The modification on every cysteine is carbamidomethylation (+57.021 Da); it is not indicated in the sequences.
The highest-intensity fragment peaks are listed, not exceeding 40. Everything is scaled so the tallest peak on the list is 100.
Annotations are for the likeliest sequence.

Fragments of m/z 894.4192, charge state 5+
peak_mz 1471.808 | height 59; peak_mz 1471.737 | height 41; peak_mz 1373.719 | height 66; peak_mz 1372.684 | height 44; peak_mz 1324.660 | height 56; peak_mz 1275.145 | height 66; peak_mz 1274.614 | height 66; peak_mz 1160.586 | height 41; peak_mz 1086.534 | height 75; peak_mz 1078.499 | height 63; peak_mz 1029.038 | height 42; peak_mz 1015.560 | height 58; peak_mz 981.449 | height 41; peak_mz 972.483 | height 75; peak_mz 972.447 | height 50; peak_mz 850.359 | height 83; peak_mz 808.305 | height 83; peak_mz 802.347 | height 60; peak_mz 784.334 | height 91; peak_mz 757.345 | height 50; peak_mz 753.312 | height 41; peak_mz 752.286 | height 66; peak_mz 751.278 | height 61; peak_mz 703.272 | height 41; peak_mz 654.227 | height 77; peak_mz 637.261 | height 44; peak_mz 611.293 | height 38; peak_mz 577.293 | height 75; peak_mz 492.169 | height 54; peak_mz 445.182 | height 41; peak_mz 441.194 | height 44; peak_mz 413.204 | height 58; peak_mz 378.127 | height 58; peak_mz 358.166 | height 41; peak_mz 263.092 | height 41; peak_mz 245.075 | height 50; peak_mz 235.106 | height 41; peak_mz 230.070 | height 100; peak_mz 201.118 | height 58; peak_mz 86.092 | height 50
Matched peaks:
  1015.56 y8
  1372.68 y11 +EVE
  972.48 y16++
  1029.04 y17++ +I
  1086.53 y18++ +D
  1274.61 y21++ +NDF
  703.27 b6
  802.35 b7 +V
  972.45 b9 +LG
  441.19 b4-H2O
  784.33 b7-H2O
  378.13 internal-DFD
  492.17 internal-NDFD
Top candidate: EESLEDVLGPPPDNDDVVNDFDIEDEVVEVENREENLLK
Confidence in the match: possible
Observed mass: 4467.060 Da

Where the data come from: The sample was prepared from Homo sapiens. Experimental condition: strain: 201B7 induced pluripotent stem cell line (passage 32); material: cell lysate tryptic digest. Cleavage enzyme: trypsin. Instrument used: TripleTOF 5600.